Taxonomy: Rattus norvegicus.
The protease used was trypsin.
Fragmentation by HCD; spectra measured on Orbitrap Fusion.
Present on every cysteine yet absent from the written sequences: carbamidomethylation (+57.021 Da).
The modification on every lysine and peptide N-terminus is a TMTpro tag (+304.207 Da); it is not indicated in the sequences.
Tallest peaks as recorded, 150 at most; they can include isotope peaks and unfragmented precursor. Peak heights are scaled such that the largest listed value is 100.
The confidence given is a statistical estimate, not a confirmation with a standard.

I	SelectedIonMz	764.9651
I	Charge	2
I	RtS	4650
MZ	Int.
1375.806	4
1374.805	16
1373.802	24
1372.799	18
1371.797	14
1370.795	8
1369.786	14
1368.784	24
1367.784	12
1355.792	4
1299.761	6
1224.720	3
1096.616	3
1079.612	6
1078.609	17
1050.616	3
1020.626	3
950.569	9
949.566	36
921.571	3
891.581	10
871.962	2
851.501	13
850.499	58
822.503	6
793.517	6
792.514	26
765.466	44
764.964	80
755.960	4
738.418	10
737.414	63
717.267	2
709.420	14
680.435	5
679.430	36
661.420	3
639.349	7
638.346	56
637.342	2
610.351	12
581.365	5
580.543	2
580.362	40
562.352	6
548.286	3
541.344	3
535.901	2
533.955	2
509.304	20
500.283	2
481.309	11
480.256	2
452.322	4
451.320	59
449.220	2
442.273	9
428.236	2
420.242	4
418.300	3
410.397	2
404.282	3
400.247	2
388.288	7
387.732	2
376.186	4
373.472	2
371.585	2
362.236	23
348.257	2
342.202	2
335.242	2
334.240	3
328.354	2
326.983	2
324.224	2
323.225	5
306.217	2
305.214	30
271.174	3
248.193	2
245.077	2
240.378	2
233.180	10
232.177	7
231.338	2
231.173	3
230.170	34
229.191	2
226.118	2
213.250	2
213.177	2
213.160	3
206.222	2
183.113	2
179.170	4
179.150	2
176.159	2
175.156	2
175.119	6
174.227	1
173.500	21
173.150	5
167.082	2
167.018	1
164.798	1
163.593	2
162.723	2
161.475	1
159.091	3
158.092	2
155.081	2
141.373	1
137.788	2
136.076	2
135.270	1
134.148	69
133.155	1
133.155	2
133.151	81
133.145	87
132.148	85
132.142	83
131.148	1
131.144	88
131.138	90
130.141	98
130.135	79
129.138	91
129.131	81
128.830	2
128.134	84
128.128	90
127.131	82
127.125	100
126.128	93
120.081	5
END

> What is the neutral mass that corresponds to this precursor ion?
1527.916 Da; that is (m/z − 1.00728) times 2.

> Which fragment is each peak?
{"120.081": "immonium F", "126.128": "reporter", "127.125": "reporter", "127.131": "reporter", "128.128": "reporter", "128.134": "reporter", "129.131": "reporter", "129.138": "reporter", "130.135": "reporter", "130.141": "reporter", "131.138": "reporter", "131.144": "reporter", "131.148": "reporter", "132.142": "reporter", "132.148": "reporter", "133.145": "reporter", "133.151": "reporter", "133.155": "reporter", "133.155": "reporter", "134.148": "reporter", "213.160": "int. VL", "305.214": "cleaved tag", "306.217": "cleaved tag M+1", "334.240": "a1", "342.202": "int. EVL", "362.236": "b1", "376.186": "int. FEV", "451.320": "y1", "452.322": "y1 M+1", "481.309": "a2", "509.304": "b2", "562.352": "y2-H2O", "580.362": "y2", "581.365": "y2 M+1", "610.351": "a3", "638.346": "b3", "639.349": "b3 M+1", "661.420": "y3-H2O", "679.430": "y3", "680.435": "y3 M+1", "709.420": "a4", "737.414": "b4", "738.418": "b4 M+1", "755.960": "precursor-H2O++", "764.964": "precursor++", "765.466": "precursor++ M+1", "792.514": "y4", "793.517": "y4 M+1", "822.503": "a5", "850.499": "b5", "851.501": "b5 M+1", "891.581": "y5", "921.571": "a6", "949.566": "b6", "950.569": "b6 M+1", "1020.626": "y6", "1050.616": "a7", "1078.609": "b7", "1079.612": "b7 M+1"}

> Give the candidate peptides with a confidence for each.
GFEVLVEK
Est. probability: 99%

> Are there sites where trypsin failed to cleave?
No missed cleavages.

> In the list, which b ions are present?
b1, b2, b3, b4, b5, b6 and b7.

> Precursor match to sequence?
Error -0.1 ppm vs. calculated m/z 764.9652.